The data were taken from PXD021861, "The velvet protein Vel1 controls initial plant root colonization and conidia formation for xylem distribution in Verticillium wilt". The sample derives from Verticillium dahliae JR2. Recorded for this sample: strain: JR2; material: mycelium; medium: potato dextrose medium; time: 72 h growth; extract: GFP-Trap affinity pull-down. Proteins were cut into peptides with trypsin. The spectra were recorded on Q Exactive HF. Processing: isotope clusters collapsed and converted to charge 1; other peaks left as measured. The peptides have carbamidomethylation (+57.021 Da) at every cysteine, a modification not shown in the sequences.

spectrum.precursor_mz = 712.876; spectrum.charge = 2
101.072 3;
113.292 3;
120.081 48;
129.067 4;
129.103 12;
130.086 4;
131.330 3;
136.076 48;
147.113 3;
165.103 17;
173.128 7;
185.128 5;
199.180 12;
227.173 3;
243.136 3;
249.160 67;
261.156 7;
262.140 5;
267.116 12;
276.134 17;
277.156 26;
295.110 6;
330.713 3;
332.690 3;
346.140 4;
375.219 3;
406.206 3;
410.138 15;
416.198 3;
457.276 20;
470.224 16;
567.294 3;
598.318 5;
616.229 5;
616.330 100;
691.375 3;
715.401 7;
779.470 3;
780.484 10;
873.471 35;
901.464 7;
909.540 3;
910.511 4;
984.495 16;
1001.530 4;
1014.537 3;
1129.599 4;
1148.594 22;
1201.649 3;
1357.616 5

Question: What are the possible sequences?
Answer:
  YIFQGTVPGSIDK | 99%

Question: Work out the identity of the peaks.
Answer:
147.11 y1
262.14 y2
616.33 y6
715.40 y7
873.47 y9
1001.53 y10
1148.59 y11
277.16 b2
129.10 y1-H2O
130.09 y1-NH3
598.32 y6-H2O
984.50 y10-NH3
249.16 a2
276.13 internal FQ
470.22 internal PGSID
101.07 immonium Q
120.08 immonium F
136.08 immonium Y

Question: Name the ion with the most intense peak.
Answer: The peak at m/z 616.330 comes from y6, that is, the last 6 residues (PGSIDK), charge 1+.

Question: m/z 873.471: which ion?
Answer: m/z 873.471 is assigned as y9, that is, the last 9 residues (GTVPGSIDK), charge 1+.

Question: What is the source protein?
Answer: Cupin type-1 domain-containing protein (BJF96_g6168, A0A2J8DTG0), residues 261 to 273.

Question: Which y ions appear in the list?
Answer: y1, y2, y6, y7, y9, y10 and y11.